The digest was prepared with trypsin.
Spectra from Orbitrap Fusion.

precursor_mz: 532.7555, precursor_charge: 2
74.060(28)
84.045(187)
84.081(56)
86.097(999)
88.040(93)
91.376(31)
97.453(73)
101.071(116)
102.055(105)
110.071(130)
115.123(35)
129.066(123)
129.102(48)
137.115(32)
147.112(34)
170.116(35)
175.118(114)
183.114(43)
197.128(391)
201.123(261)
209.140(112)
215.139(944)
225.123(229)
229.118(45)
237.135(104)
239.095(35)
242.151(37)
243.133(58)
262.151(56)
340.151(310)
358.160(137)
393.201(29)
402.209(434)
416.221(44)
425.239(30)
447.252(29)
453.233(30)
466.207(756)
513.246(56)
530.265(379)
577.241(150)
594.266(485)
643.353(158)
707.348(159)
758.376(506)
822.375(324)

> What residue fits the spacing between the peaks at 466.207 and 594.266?
gap=128.059; residue=glutamine (Q); residue mass=128.059

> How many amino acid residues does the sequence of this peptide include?
Its length is 9 residues.

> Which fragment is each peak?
{"175.12": "y1+ +R", "262.15": "y2+ +S", "466.21": "y4+ +GM[Oxidation]", "594.27": "y5+ +Q", "707.35": "y6+ +L", "822.38": "y7+ +D", "243.13": "b2+ +EI", "358.16": "b3+ +D", "402.21": "y4-CH4SO+", "530.27": "y5-CH4SO+", "577.24": "y5-NH3+", "643.35": "y6-CH4SO+", "758.38": "y7-CH4SO+", "225.12": "b2-H2O+", "340.15": "b3-H2O+", "453.23": "b4-H2O+", "102.06": "a1+", "215.14": "a2+", "201.12": "int. ID-CO", "229.12": "int. ID", "242.15": "int. LQ", "84.05": "imm. E-H2O", "86.10": "imm. L/I", "88.04": "imm. D", "101.07": "imm. Q"}

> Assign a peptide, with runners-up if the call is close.
EIDLQGM[Oxidation]SR
Estimated confidence: 99%